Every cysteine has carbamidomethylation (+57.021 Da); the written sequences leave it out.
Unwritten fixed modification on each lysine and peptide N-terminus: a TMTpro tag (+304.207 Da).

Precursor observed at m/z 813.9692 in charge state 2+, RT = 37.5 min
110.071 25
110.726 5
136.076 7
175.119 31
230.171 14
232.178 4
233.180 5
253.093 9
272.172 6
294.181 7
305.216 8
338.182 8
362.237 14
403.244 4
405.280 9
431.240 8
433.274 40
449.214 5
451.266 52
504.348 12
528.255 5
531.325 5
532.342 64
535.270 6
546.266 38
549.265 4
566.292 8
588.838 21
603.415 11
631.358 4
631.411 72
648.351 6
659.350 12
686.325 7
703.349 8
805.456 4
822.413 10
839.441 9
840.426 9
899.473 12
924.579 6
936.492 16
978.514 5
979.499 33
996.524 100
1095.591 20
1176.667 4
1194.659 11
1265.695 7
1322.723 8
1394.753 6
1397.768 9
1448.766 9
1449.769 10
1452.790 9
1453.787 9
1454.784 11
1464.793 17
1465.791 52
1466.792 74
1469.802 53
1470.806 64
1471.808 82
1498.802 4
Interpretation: GAVVPPVHDIYR (confident)
Modified residues: only the fixed ones
Monoisotopic mass: 1625.9214 Da
Precursor error: +1.5 ppm
Cleavages seen: 10 of 11
From protein: Cleavage stimulation factor subunit 3 (CSTF3, Q12996)
Measured neutral mass: 1625.924 Da
Peak labels:
- 110.071: imm(H)
- 136.076: imm(Y)
- 175.119: y1
- 253.093: internal-HD
- 294.181: internal-VPP
- 305.216: intact tag
- 338.182: y2
- 362.237: b1
- 405.280: a2
- 431.240: internal-PPVH
- 433.274: b2
- 449.214: internal-PVHD
- 451.266: y3
- 504.348: a3
- 531.325: b8++
- 532.342: b3
- 546.266: internal-PPVHD
- 549.265: y4-NH3
- 566.292: y4
- 588.838: b9++
- 603.415: a4
- 631.411: b4
- 659.350: internal-PPVHDI
- 686.325: y5-NH3
- 703.349: y5
- 805.456: p-NH3++
- 899.473: y7
- 924.579: b7
- 978.514: y8-H2O
- 979.499: y8-NH3
- 996.524: y8
- 1095.591: y9
- 1176.667: b9
- 1194.659: y10
- 1265.695: y11

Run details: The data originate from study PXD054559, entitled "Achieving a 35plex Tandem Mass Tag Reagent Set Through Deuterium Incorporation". Source organism: Homo sapiens. Experimental condition: material: cells. Proteolysis was carried out with trypsin. MS2 fragmentation method: HCD.